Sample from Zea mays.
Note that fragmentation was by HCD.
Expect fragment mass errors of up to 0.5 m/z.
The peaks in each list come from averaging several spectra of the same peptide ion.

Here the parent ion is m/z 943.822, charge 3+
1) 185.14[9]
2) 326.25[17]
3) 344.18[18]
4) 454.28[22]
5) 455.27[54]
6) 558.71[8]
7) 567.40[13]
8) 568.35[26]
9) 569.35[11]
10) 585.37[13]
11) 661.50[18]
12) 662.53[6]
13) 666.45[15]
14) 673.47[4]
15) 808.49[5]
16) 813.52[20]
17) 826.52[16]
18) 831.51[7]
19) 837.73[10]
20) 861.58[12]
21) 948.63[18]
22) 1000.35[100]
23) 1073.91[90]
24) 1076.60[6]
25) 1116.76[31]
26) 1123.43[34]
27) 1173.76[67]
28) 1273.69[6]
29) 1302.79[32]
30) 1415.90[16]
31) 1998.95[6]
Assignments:
m/z 661.50: y6
m/z 861.58: y8
m/z 948.63: y9
m/z 1116.76: y11
m/z 1173.76: y12
m/z 1302.79: y13
m/z 1415.90: y14
m/z 837.73: y16++
m/z 1998.95: y19
m/z 1000.35: y19++
m/z 1073.91: y20++
m/z 1123.43: y21++
m/z 585.37: b5
m/z 831.51: b7
m/z 454.28: b4-H2O
m/z 455.27: b4-NH3
m/z 567.40: b5-H2O
m/z 568.35: b5-NH3
m/z 666.45: b6-H2O
m/z 813.52: b7-H2O
m/z 569.35: b5-NH3 iso1
m/z 662.53: y6 iso1
Proposed peptide: QIDDIVFPLDEELEGPASSIASSLRK, probability 0.90
Molecular formula: C124H201N31O44; Bond coverage: 11 of 25; Stretches of unproven order: Q1-I5, P8-D10, P16-A17, S19-I20, A21-K26